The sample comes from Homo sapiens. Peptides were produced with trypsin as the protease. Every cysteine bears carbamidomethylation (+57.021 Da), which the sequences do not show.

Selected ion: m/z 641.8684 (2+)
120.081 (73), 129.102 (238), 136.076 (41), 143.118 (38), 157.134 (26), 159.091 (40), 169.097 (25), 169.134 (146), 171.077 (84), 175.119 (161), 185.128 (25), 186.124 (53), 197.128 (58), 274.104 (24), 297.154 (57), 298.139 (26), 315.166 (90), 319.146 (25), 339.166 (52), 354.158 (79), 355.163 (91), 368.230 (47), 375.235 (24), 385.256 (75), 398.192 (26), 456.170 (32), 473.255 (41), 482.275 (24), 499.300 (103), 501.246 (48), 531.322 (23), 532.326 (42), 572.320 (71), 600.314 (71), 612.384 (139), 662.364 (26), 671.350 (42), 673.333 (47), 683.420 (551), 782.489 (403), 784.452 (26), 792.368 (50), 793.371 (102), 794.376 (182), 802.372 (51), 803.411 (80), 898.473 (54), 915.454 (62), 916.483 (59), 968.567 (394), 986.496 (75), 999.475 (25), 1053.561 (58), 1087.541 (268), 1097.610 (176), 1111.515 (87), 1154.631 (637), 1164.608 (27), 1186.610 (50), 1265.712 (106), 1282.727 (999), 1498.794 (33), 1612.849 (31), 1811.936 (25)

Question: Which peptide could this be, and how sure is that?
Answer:
#1 KGEWVALNPLR - 99%

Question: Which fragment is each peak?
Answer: 175.119: y1, 385.256: y3, 499.300: y4, 612.384: y5, 683.420: y6, 782.489: y7, 968.567: y8, 1097.610: y9, 1154.631: y10, 186.124: b2, 315.166: b3, 501.246: b4, 600.314: b5, 671.350: b6, 898.473: b8, 368.230: y3-NH3, 482.275: y4-NH3, 169.097: b2-NH3, 297.154: b3-H2O, 298.139: b3-NH3, 572.320: a5, 1282.727: parent, 157.134: int AL-CO, 185.128: int AL, 159.091: imm(W)

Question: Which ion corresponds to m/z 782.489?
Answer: The ion y7 gives the peak at m/z 782.489; it corresponds to the last 7 residues (VALNPLR), charge 1+.

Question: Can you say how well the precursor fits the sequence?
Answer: Since the calculated m/z is 641.8670, the error works out to +2.3 ppm.

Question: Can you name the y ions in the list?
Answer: y1, y3, y4, y5, y6, y7, y8, y9 and y10.